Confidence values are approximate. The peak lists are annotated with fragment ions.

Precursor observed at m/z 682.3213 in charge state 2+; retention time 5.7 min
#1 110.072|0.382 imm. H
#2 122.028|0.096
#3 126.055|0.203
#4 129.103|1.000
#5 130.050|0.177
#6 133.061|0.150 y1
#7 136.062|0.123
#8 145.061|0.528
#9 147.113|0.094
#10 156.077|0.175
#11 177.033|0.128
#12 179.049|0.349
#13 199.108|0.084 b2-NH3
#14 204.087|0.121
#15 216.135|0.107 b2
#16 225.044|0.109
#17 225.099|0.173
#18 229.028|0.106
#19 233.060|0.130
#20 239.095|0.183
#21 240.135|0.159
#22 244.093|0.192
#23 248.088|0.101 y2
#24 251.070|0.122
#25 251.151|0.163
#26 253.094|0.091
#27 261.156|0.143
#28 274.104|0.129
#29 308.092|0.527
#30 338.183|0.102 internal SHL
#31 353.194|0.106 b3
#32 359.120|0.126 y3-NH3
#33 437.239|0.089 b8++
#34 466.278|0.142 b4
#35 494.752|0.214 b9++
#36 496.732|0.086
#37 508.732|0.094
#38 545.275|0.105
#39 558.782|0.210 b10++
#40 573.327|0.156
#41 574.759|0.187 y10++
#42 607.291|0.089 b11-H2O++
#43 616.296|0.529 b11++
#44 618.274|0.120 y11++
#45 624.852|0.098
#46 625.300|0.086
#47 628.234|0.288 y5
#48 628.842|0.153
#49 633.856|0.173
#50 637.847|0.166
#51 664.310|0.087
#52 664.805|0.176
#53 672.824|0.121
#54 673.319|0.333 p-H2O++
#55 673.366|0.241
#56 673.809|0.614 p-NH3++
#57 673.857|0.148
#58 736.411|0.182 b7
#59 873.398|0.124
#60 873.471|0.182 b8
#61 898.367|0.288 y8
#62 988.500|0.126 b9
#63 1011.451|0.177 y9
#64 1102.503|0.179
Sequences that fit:
  KSHLGNVHDQDN (prob. 0.99)
Modified residues: none; Calculated mass: 1362.6276 Da; Precursor mass error: +0.3 ppm; Share of listed intensity explained: 40%; Cleavages seen: 9 of 11; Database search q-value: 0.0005; From protein: PEST proteolytic signal-containing nuclear protein (Pcnp, Q6P8I4)

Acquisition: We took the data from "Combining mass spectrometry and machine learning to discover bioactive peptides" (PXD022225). Organism of origin: Mus musculus. The sample: material: liver; strain: C57BL/KS; genotype: Lepr db/+; health: lean control; time: age 15 weeks. No protease step here; the peptides were measured undigested. How were the ions fragmented? By HCD.